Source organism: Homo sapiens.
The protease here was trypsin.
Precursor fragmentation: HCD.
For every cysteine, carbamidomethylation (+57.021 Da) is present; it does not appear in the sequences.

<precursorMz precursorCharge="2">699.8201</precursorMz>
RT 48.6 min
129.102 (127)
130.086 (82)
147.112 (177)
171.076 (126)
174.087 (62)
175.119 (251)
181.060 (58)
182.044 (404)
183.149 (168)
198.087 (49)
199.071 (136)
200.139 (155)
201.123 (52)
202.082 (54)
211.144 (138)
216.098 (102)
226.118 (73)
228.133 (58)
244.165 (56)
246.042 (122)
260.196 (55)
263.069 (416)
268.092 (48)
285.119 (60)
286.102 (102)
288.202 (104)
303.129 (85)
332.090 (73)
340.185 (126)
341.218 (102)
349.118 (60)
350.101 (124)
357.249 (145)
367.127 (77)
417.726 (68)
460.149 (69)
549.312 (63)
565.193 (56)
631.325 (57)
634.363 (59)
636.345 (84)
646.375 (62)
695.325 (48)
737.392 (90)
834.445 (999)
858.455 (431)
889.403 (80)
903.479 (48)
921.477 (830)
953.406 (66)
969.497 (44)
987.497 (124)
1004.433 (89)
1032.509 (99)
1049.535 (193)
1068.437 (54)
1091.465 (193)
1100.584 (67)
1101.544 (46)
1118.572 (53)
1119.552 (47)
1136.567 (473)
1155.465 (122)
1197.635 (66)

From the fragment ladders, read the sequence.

In neutral form, the 2+ precursor at m/z 699.8201 has a mass of 1397.626 Da.

With water plus a proton (19.018) as the starting point, the y ladder from the C-terminus reads:
y1 175.119: +156.101 = R
y2 288.202: +113.083 = L/I
y4 549.312: +261.110 = a gap consistent with F + N
y5 636.345: +87.033 = S
y6 737.392: +101.047 = T
y7 834.445: +97.053 = P
y8 921.477: +87.032 = S
y9 1049.535: +128.058 = Q
y10 1136.567: +87.032 = S
Last y -> MH+ (whole peptide): 262.07 = a gap consistent with D + M(+15.99), or M + M

b fragments, read from the N-terminus, starting with one proton (1.007):
b2 263.069: +262.062 = a gap consistent with D + M(+15.99), or M + M
b3 350.101: +87.032 = S
b5 565.193: +215.092 = a gap consistent with N + T, or Q + S

Result: <262.062>SQSPTS<261.110>LR, incomplete where a mass is shown. L = Leu or Ile.

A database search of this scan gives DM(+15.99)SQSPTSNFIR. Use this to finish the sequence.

- DM(+15.99): calculated 262.062, observed 262.062
- NF: calculated 261.111, observed 261.110
Its calculated mass is 1397.625 Da, and the precursor gives 1397.626.

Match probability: 99%
Fragment ions:
* 174.09 = internal SN-CO
* 175.12 = y1
* 198.09 = internal SQ-H2O
* 199.07 = b2-CH4SO
* 202.08 = internal SN
* 216.10 = internal SQ
* 263.07 = b2
* 285.12 = internal SQS-H2O
* 286.10 = b3-CH4SO
* 288.20 = y2
* 303.13 = internal SQS
* 332.09 = b3-H2O
* 350.10 = b3
* 417.73 = y7^2
* 460.15 = b4-H2O
* 549.31 = y4
* 565.19 = b5
* 636.35 = y5
* 737.39 = y6
* 834.45 = y7
* 921.48 = y8
* 1032.51 = y9-NH3
* 1049.54 = y9
* 1136.57 = y10